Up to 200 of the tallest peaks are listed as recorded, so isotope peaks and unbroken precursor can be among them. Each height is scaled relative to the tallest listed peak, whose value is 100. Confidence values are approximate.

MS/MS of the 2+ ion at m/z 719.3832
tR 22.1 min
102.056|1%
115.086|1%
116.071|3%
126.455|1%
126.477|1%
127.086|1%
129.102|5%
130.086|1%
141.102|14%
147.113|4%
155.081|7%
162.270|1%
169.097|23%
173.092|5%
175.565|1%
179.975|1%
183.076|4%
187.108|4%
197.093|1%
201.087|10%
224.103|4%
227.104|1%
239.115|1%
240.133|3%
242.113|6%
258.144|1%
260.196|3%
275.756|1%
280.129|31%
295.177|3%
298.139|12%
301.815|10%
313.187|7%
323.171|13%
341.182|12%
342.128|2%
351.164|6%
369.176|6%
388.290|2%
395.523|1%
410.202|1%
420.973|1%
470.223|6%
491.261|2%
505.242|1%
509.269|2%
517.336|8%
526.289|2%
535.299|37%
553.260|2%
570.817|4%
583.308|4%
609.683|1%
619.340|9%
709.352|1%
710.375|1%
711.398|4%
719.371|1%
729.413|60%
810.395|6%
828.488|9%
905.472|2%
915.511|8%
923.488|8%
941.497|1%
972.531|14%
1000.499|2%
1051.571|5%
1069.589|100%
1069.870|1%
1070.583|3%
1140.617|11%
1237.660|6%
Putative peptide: EAPAPGSVPDEKLK
Estimated confidence: firm
Could also be: none close
Modifications: none | Formula: C63H104N16O22 | Precursor error: +0.5 ppm | Explained intensity: 89% | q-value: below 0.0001 | Protein's organism: Sordaria macrospora
Assignments: y1 147.113, y2 260.196, y3 388.290, y4 517.336, y6 729.413, y7 828.488, y8 915.511, y9 972.531, y10 1069.589, y10++ 535.299, y11 1140.617, y11++ 570.817, y12 1237.660, y12++ 619.340, b2 201.087, b3 298.139, b4 369.176, b8 709.352, y1-H2O 129.102, y1-NH3 130.086, y6-H2O 711.398, y10-H2O 1051.571, y10-H2O++ 526.289, b2-H2O 183.076, b3-H2O 280.129, b4-H2O 351.164, b6-H2O 505.242, a1 102.056, a2 173.092, a4 341.182, parent-H2O++ 710.375, PG-CO internal 127.086, AP-CO internal 141.102, PG internal 155.081, AP internal 169.097, SV internal 187.108, PGS-H2O internal 224.103, APA internal 240.133, PGS internal 242.113, EK internal 258.144, PAPG internal 323.171, PDE internal 342.128, PAPGS internal 410.202, PDEK internal 470.223, PAPGSV internal 509.269, PGSVPD internal 553.260, PDEKL internal 583.308, y10 13C 1070.583

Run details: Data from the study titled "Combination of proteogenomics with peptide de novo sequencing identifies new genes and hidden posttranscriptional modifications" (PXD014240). Organism of origin: Sordaria macrospora. Sample details: strain: R19027 (wild type); genotype: wild type; genome: PRJNA391581; material: mycelium; time: 7 days; medium: BMM liquid medium; method: trypsin digestion, pH 8. The protease here was trypsin.